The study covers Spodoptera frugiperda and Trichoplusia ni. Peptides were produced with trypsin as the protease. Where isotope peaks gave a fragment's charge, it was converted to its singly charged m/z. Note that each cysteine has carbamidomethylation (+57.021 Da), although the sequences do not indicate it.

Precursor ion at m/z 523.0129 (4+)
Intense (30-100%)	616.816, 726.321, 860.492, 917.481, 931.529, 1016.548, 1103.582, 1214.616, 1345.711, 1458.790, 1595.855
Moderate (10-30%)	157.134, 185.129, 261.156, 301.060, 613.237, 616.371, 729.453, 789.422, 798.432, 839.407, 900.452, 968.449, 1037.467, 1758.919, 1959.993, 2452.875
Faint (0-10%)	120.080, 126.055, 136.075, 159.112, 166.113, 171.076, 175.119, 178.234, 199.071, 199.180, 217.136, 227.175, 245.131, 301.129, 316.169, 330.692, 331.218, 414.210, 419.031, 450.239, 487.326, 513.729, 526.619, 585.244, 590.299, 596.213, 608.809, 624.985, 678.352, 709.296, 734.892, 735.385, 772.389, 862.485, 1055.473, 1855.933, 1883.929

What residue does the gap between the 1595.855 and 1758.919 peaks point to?
The gap amounts to 163.064; the matching residue is tyrosine (Y) at residue mass 163.063.

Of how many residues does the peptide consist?
17 residues.

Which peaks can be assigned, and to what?
175.119 (y1+), 331.218 (y2+), 166.113 (y2++), 330.692 (y5++), 789.422 (y6+), 917.481 (y7+), 1016.548 (y8+), 1103.582 (y9+), 616.816 (y10++), 1345.711 (y11+), 1458.790 (y12+), 1595.855 (y13+), 798.432 (y13++), 1758.919 (y14+), 624.985 (y15+++), 1959.993 (y16+), 772.389 (y6-NH3+), 900.452 (y7-NH3+), 450.239 (y7-H2O++), 1214.616 (y10-H2O+), 1855.933 (y15-NH3+), 199.071 (b2-H2O+), 613.237 (b5-H2O+), 726.321 (b6-H2O+), 839.407 (b7-H2O+), 968.449 (b8-H2O+), 1055.473 (b9-H2O+), 199.180 (LL-CO internal), 227.175 (LL internal), 301.129 (YH internal), 136.075 (Imm-Y)

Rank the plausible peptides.
1. ESNYHLLESVQESLERR - 99%

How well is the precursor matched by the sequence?
The deviation from the calculated m/z of 523.0132 is -0.5 ppm.

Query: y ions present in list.
y1, y2, y5, y6, y7, y8, y9, y10, y11, y12, y13, y14, y15 and y16.